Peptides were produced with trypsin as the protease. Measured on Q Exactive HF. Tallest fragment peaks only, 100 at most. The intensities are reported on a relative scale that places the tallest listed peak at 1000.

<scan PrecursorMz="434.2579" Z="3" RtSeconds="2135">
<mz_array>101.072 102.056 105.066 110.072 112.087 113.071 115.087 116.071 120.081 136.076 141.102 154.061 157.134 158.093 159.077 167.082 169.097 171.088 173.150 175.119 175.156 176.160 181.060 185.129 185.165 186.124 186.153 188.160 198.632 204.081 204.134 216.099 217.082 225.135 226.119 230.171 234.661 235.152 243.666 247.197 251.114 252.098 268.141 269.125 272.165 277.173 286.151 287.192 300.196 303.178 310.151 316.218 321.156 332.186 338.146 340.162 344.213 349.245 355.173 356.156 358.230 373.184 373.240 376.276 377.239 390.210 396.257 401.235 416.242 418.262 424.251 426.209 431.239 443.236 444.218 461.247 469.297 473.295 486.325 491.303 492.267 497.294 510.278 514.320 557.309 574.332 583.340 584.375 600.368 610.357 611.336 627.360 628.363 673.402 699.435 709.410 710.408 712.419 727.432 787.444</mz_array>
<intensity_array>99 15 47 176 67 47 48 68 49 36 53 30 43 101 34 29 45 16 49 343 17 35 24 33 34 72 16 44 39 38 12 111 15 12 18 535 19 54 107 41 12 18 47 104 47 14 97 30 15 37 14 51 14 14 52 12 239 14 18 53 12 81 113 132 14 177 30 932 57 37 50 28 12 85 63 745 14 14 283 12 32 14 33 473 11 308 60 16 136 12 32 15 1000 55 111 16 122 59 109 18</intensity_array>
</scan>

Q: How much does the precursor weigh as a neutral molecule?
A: M = (m/z − 1.00728) × 3 = 1299.752 Da.

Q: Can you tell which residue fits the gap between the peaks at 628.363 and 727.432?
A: The match is valine (V): gap 99.069, residue mass 99.068.

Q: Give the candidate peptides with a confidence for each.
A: [TMT6plex]-NGINVIASQR [confident]

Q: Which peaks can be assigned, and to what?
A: [(101.072, "Imm-Q"), (112.087, "Imm-R-NH3"), (157.134, "int IA-CO"), (158.093, "y1-NH3"), (159.077, "int AS"), (175.119, "y1"), (185.129, "int IA"), (216.099, "int SQ"), (230.171, "intact tag"), (286.151, "y2-NH3"), (303.178, "y2"), (316.218, "a1"), (344.213, "b1"), (373.184, "y3-NH3"), (373.240, "a2"), (390.210, "y3"), (401.235, "b2"), (443.236, "y4-H2O"), (444.218, "y4-NH3"), (461.247, "y4"), (486.325, "a3"), (497.294, "b3-NH3"), (514.320, "b3"), (557.309, "y5-NH3"), (574.332, "y5"), (600.368, "a4"), (610.357, "b4-H2O"), (611.336, "b4-NH3"), (628.363, "b4"), (673.402, "y6"), (699.435, "a5"), (710.408, "b5-NH3"), (727.432, "b5"), (787.444, "y7")]

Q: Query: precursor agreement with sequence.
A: Expected m/z 434.2560; deviation +4.4 ppm.

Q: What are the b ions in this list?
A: b1, b2, b3, b4 and b5.